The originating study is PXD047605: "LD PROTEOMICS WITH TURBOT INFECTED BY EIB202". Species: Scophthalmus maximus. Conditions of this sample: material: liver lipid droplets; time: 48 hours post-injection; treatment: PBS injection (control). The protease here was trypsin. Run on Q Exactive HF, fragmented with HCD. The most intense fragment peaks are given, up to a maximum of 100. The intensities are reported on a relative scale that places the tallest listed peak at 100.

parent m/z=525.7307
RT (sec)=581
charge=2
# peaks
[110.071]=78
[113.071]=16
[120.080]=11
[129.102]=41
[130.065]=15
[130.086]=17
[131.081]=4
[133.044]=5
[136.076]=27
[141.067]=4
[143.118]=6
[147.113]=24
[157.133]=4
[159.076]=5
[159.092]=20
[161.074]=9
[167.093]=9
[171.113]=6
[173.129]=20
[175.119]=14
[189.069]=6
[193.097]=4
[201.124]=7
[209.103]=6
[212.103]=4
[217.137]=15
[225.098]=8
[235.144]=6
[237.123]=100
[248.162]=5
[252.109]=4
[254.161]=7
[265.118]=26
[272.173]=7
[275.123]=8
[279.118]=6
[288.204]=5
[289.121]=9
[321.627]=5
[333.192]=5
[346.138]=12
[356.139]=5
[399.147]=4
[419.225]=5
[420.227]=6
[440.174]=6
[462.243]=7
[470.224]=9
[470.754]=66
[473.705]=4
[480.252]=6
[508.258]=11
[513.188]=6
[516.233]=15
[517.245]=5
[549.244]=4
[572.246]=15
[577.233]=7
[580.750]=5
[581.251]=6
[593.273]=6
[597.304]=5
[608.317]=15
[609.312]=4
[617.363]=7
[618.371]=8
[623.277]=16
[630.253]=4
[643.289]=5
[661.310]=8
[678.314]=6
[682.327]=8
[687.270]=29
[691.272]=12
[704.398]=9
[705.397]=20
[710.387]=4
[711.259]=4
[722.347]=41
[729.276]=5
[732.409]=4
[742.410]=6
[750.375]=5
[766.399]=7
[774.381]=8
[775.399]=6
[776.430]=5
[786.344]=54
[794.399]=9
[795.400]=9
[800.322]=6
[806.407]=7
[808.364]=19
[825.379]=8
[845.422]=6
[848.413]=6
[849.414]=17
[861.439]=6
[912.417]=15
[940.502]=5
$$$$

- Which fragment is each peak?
  175.119 y1
572.246 y4
687.270 y5
786.344 y6
265.118 b2
623.277 y5-CH4SO
722.347 y6-CH4SO
237.123 a2
136.076 immonium Y

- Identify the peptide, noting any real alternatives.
  TYVDYM[Oxidation]SR (confidence 98%)

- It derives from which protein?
  Exocyst complex component 1 (EXOC1, A0A8D3AUN4), residues 419 to 426; it is shared, with other genes numbering 1.

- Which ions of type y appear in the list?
  y1, y4, y5 and y6.

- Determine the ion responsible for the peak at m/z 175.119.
  The m/z 175.119 peak is y1, meaning the last residue (R), charge 1+.

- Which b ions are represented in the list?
  b2.